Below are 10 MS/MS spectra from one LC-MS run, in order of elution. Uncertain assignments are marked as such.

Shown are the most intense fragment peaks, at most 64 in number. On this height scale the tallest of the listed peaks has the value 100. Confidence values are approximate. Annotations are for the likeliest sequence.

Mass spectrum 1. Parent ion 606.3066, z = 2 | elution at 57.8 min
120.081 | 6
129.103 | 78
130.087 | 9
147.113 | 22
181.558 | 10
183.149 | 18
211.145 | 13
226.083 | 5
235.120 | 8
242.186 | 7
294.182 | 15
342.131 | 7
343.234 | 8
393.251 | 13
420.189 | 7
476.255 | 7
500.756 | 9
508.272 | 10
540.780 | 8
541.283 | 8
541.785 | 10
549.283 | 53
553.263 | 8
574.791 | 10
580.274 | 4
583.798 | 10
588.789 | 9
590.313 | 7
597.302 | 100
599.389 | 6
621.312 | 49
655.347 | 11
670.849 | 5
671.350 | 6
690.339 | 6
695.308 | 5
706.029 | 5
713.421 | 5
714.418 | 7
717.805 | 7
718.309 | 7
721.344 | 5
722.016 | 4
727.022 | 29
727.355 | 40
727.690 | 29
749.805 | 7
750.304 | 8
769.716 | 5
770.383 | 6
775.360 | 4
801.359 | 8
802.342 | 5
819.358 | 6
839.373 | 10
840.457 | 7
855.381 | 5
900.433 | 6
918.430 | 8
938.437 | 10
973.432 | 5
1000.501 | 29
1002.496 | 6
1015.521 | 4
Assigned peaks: 147.113 y1, 294.182 y2, 393.251 y3, 508.272 y4, 655.347 y5, 840.457 y6, 541.785 y8^2, 819.358 b6, 918.430 b7, 129.103 y1-18, 130.087 y1-17, 476.255 y7-17^2, 226.083 b2-18, 801.359 b6-18, 802.342 b6-17, 900.433 b7-18, 597.302 parent-18^2, 120.081 imm(F)
Proposed sequence: ENQK[Carbamidomethyl]FDVFK
Posterior probability: 75%

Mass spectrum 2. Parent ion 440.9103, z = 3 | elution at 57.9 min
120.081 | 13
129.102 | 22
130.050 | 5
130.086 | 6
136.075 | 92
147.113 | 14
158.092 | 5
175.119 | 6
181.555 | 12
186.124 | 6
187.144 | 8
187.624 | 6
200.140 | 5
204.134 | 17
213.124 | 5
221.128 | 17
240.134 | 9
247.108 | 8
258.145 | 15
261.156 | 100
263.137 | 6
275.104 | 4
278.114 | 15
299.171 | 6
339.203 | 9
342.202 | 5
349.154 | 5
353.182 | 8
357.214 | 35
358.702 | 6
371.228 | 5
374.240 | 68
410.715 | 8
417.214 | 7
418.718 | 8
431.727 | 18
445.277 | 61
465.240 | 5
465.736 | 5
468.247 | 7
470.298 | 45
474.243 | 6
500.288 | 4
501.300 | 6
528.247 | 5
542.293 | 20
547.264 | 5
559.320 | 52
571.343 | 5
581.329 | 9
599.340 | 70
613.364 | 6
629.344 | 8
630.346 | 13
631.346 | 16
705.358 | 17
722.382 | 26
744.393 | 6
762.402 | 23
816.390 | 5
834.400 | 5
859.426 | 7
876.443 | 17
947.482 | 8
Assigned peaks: 147.113 y1, 204.134 y2, 261.156 y3, 374.240 y4, 187.624 y4^2, 445.277 y5, 559.320 y6, 722.382 y7, 258.145 b2, 357.214 b3, 470.298 b4, 599.340 b5, 762.402 b6, 876.443 b7, 947.482 b8, 474.243 b8^2, 129.102 y1-18, 130.086 y1-17, 186.124 y2-18, 542.293 y6-17, 705.358 y7-17, 353.182 y7-17^2, 834.400 y8-17, 417.214 y8-18^2, 240.134 b2-18, 339.203 b3-18, 581.329 b5-18, 744.393 b6-18, 859.426 b7-17, 465.240 b8-18^2, 465.736 b8-17^2, 571.343 a5, 278.114 int YN, 299.171 int NAL, 342.202 int EVL, 136.075 imm(Y)
Proposed sequence: KEVLEYNALGGK
Posterior probability: 99%
Calculated mass: 1319.7085 Da; Error: +0.4 ppm; Cleavages seen: 10 of 11; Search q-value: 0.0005; Protein match: Farnesyl pyrophosphate synthase (Fdps, Q920E5); Stretches of unproven order: K1-E2

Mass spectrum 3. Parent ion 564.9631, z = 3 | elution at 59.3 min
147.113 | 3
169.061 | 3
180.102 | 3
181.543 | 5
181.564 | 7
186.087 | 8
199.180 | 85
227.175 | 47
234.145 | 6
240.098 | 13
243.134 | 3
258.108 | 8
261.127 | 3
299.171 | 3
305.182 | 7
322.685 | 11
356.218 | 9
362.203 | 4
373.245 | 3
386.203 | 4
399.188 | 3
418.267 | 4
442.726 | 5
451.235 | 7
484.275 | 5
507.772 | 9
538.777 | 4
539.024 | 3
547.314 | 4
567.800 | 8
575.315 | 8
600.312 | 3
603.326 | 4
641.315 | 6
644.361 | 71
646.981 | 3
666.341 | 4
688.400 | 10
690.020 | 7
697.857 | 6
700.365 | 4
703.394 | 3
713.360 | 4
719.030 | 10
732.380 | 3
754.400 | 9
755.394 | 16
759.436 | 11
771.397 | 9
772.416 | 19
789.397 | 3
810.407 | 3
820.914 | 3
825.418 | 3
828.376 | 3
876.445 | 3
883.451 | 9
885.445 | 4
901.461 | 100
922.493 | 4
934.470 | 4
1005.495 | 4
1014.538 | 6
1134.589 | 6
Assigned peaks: 147.113 y1, 810.407 y7, 1134.589 y10, 567.800 y10^2, 641.315 y11^2, 697.857 y12^2, 754.400 y13^2, 186.087 b2, 299.171 b3, 169.061 b2-17
Proposed sequence: GQILM[Oxidation]PNIGYGSNK[Carbamidomethyl]K
Posterior probability: 35%

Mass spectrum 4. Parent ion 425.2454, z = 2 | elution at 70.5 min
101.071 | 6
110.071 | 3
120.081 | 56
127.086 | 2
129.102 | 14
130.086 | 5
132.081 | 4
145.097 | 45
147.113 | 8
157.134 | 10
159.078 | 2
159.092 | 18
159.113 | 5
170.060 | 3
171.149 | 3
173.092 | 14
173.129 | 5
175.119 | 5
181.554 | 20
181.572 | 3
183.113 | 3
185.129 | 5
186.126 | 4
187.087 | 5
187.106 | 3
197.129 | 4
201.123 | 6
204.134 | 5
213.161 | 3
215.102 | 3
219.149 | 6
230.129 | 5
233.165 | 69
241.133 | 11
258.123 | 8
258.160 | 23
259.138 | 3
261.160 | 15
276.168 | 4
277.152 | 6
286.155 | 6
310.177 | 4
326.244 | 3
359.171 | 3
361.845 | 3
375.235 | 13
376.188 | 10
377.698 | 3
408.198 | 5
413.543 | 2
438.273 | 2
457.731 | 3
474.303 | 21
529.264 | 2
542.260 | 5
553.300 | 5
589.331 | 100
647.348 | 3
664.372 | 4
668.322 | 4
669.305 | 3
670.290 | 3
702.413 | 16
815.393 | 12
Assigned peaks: 175.119 y1, 276.168 y2, 375.235 y3, 474.303 y4, 589.331 y5, 702.413 y6, 261.160 b2, 376.188 b3, 259.138 y2-17, 233.165 a2, 173.129 int VT-28, 183.113 int VT-18, 187.106 int DV-28, 201.123 int VT, 215.102 int DV, 120.081 imm(F)
Proposed sequence: FLDVVTR
Posterior probability: 99%
Calculated mass: 848.4756 Da; Error: +0.8 ppm; Cleavages seen: 6 of 6; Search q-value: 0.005; Protein match: UDP-N-acetylhexosamine pyrophosphorylase-like protein 1 (Uap1l1, Q3TW96); Stretches of unproven order: none

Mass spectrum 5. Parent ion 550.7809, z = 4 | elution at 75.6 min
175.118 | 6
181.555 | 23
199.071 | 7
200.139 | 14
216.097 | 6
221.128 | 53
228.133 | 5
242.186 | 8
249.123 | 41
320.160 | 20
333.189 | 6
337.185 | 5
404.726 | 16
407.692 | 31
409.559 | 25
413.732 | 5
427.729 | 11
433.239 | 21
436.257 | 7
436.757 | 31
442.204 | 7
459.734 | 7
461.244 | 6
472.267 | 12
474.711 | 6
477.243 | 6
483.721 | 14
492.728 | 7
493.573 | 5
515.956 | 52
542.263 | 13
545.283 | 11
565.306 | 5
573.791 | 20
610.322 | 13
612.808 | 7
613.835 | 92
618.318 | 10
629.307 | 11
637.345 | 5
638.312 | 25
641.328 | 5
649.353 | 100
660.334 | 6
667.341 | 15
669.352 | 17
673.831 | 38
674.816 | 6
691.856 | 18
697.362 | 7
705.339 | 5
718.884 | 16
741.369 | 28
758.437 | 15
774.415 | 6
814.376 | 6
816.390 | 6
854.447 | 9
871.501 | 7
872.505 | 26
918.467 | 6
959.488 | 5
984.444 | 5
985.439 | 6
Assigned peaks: 175.118 y1, 333.189 y3, 618.318 y6, 918.467 y8, 459.734 y8^2, 573.791 y10^2, 638.312 y11^2, 673.831 y12^2, 816.390 y15^2, 472.267 b4, 741.369 b7, 854.447 b8, 427.729 b8^2, 629.307 y11-18^2
Proposed sequence: ARPFPDGLAEDIDK[Carbamidomethyl]GEVSAR
Posterior probability: 45%
Next best: ARPFPDGLAEDID[Carbamidomethyl]KGEVSAR 15%; ARPFPDGLAEDIDKGE[Carbamidomethyl]VSAR 10%
The site of the modification is ambiguous.

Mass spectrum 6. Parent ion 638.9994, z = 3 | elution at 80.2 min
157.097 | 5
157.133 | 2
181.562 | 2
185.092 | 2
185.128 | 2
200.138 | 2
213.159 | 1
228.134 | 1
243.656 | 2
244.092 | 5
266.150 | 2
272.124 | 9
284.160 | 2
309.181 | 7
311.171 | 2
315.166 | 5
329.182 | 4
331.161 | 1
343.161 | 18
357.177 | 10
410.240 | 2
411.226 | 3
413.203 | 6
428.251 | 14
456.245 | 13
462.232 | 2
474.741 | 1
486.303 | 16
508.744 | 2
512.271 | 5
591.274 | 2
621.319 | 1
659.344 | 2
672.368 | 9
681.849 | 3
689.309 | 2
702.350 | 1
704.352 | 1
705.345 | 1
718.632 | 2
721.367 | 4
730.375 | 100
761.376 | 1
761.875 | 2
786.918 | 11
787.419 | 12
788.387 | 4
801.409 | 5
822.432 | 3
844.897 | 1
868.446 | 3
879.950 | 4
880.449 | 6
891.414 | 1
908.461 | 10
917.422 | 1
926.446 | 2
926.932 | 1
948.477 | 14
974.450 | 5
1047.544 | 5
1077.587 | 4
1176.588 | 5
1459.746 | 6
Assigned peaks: 486.303 y4, 243.656 y4^2, 672.368 y6, 801.409 y7, 948.477 y8, 474.741 y8^2, 1047.544 y9, 1176.588 y10, 681.849 y12^2, 1459.746 y13, 730.375 y13^2, 786.918 y14^2, 822.432 y15^2, 879.950 y16^2, 908.461 y17^2, 157.097 b2, 272.124 b3, 343.161 b4, 456.245 b5, 868.446 b9, 721.367 y13-18^2, 315.166 a4, 428.251 a5, 157.133 int AI-28, 185.092 int PS, 185.128 int AI, 244.092 int GDA, 266.150 int PSV-18, 284.160 int PSV, 357.177 int GDAI, 413.203 int PSVE, 512.271 int PSVEV, 659.344 int PSVEVF, 787.419 y14^2 M+1, 880.449 y16^2 M+1
Proposed sequence: VGDAIPSVEVFEGEPGK[Carbamidomethyl]K
Posterior probability: 65%
Next best: VGDAIPSVEVFEGEPGKK[Carbamidomethyl] 10%
The site of the modification is ambiguous.

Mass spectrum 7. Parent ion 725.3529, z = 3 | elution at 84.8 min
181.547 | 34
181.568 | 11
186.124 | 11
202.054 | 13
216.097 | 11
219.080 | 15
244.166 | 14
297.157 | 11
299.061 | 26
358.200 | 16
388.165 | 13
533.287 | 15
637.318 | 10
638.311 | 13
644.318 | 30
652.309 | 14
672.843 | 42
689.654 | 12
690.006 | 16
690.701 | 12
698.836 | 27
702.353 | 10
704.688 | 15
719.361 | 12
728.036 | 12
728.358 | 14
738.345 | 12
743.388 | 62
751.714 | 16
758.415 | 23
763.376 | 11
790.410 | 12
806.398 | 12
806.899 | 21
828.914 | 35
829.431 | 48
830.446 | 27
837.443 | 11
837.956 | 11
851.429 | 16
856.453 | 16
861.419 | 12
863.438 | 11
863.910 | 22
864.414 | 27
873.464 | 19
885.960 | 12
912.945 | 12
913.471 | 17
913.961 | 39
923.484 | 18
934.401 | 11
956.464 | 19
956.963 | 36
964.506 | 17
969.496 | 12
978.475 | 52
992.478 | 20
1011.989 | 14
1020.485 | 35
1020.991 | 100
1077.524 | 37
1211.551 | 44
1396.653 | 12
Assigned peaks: 1211.551 y12, 1396.653 y13, 698.836 y13^2, 828.914 y15^2, 913.961 y17^2, 978.475 y18^2, 219.080 b2, 652.309 b12^2, 969.496 y18-18^2, 743.388 b14-18^2, 719.361 parent-18^3
Proposed sequence: AM[Oxidation]EGIFIK[Carbamidomethyl]PGADLSTGHDEL
Posterior probability: 40%

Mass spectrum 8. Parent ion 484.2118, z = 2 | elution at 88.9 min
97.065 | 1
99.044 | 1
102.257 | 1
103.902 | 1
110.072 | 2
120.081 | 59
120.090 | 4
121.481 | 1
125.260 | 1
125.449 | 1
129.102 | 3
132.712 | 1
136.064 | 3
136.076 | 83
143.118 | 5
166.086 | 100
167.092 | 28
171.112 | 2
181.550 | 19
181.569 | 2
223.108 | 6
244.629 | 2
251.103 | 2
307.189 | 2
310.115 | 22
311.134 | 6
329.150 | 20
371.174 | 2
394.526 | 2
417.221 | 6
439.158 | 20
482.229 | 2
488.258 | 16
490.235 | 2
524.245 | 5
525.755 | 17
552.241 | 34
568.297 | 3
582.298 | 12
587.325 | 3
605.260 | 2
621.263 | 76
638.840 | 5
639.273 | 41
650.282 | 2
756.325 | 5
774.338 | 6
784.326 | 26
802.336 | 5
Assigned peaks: 166.086 y1, 329.150 y2, 310.115 b2, 439.158 b3, 552.241 b4, 639.273 b5, 802.336 b6, 621.263 b5-18, 311.134 b5-18^2, 784.326 b6-18, 167.092 a1, 524.245 a4, 774.338 a6, 223.108 int SY-28, 251.103 int SY, 110.072 imm(H), 120.081 imm(F), 136.076 imm(Y)
Proposed sequence: [Carbamidomethyl]-HDELSYF
Posterior probability: 25%
Next best: H[Carbamidomethyl]DELSYF 20%; HD[Carbamidomethyl]ELSYF 15%
The site of the modification is ambiguous.

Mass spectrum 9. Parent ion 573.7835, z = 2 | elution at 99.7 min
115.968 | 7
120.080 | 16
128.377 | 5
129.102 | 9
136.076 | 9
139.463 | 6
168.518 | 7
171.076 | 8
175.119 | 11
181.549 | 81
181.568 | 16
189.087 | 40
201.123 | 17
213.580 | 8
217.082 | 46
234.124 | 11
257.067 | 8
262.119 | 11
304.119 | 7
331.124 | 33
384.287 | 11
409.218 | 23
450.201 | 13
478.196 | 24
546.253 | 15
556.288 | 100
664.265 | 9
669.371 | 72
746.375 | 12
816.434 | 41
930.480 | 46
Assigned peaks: 175.119 y1, 409.218 y3, 556.288 y4, 669.371 y5, 816.434 y6, 930.480 y7, 217.082 b2, 331.124 b3, 478.196 b4, 189.087 a2, 450.201 a4, 234.124 int NF-28, 262.119 int NF, 120.080 imm(F)
Proposed sequence: SENFIFSFR
Posterior probability: 99%
Calculated mass: 1145.5506 Da; Error: +1.6 ppm; Cleavages seen: 6 of 8; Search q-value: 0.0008; Protein match: Interferon-induced very large GTPase 1 (Gvin1, Q80SU7); Stretches of unproven order: S1-E2, S7-F8

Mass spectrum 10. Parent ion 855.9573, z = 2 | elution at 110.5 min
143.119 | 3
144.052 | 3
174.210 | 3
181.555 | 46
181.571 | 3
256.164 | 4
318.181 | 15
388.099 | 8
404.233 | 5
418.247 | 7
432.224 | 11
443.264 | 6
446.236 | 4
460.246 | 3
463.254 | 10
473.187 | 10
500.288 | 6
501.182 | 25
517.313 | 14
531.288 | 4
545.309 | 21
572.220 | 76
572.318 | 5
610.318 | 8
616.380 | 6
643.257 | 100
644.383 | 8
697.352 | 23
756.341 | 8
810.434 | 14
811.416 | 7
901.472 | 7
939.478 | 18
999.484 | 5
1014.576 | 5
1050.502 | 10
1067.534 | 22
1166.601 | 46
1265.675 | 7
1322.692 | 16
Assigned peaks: no assignments
Proposed sequence: no peptide assigned

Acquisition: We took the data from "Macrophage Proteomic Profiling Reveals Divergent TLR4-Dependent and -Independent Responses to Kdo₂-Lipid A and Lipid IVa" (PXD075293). The sample originates from Mus musculus. Conditions of this sample: strain: immortalized bone-marrow-derived macrophages (iBMDM); material: cells; genotype: wild type; treatment: Pam3CSK4 priming then transfected Kdo2-lipid A (double stimulation); time: 6 h priming then 24 h transfection. Digestion protease: trypsin. Spectra from LTQ Orbitrap Elite, fragmentation method HCD.